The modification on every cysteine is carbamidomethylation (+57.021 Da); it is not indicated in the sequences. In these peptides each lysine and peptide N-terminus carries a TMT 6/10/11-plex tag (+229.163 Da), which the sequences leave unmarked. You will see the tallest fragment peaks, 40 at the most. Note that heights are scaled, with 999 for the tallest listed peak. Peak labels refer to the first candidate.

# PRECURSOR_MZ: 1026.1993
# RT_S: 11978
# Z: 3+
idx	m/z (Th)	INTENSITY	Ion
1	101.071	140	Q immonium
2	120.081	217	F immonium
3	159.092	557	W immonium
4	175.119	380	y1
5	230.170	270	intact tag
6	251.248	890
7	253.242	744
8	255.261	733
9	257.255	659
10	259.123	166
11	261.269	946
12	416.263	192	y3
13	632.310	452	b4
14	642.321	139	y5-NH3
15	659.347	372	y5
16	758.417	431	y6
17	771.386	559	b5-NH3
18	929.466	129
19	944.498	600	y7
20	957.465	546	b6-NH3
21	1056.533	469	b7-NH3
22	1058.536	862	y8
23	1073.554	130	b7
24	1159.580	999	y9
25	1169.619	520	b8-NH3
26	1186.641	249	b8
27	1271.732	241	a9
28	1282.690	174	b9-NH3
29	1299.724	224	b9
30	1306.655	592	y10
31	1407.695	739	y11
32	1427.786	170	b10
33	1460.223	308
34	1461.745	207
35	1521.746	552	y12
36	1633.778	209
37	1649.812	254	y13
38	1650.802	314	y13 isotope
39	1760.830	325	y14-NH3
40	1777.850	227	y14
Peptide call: GETDRWVLIQQNTFTNWVNEQLR
Certainty: secure
Modified residues: only the fixed ones
Molecular formula: C134[13C]4H211N38[15N]O41
Monoisotopic mass: 3075.5729 Da
Mass error: +1.0 ppm
Matched intensity: 70%
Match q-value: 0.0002
Protein match: Filamin (MGAL_10B000650, A0A8B6DL76)
Residues: 18-40
Species: Mytilus galloprovincialis
Measured neutral mass: 3075.576 Da
Order not shown by the fragments: G1-D4, R5-V7, N19-E20, Q21-L22

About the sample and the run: Material from Mytilus galloprovincialis was analysed. Recorded for this sample: run type: fraction series; material: gills; mixed conditions: control, solvent control (acetone) and TDCPP 10 µg/L at 7 and 28 days; extract: high pH reversed-phase peptide fraction; fraction: fraction 7. The peptides come from proteins digested with trypsin. Tandem mass spectra were obtained on LTQ Orbitrap Elite.